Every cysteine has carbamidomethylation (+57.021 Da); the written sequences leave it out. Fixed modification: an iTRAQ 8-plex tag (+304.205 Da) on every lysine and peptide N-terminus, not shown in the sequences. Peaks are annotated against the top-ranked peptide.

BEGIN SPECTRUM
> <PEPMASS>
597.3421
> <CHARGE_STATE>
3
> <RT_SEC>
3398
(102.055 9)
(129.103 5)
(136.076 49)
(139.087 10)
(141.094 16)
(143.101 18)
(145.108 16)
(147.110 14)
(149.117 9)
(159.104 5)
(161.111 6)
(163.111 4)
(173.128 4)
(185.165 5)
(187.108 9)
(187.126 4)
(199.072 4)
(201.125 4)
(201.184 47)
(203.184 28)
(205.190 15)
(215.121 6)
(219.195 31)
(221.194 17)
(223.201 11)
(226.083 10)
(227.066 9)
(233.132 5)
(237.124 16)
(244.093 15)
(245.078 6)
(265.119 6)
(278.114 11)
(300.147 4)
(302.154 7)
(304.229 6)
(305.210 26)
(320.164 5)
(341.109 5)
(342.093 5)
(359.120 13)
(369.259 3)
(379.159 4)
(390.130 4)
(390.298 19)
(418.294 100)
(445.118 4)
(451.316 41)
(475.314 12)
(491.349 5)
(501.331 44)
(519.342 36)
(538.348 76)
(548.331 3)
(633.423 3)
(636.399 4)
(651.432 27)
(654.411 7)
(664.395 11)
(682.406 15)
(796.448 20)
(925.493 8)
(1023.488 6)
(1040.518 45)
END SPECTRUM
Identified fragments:
451.32 → y1 +K
538.35 → y2 +S
651.43 → y3 +L
418.29 → b1 +I
519.34 → b2 +T
682.41 → b3 +Y
796.45 → b4 +N
925.49 → b5 +E
1040.52 → b6 +D
633.42 → y3-H2O
501.33 → b2-H2O
664.40 → b3-H2O
1023.49 → b6-NH3
390.30 → a1
491.35 → a2
654.41 → a3
173.13 → int LS-CO
201.13 → int LS
226.08 → int NE-H2O
227.07 → int ED-H2O
237.12 → int TY-CO
244.09 → int NE
245.08 → int ED
265.12 → int TY
278.11 → int YN
341.11 → int NED-H2O
359.12 → int NED
379.16 → int TYN
102.06 → immonium E
136.08 → immonium Y
305.21 → whole tag
Suggested sequence: ITYNEDVLSK
Confidence: 99%
Modified residues: only the fixed ones
Theoretical neutral mass: 1789.0083 Da
Precursor mass error: -2.1 ppm
Share of listed intensity explained: 66%
Bonds covered: 9 of 9
Protein match: E3 ubiquitin-protein ligase ZNRF2 (Znrf2, M0RBD9)
Location: 189-198
Order not fixed by the main ion series: none

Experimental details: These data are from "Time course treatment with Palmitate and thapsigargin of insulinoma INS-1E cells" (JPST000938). Material from Rattus rattus was analysed. Sample details: material: INS-1E insulinoma cells; strain: INS-1E. The protease here was trypsin. Fragment spectra were generated by HCD and measured on LTQ Orbitrap Velos.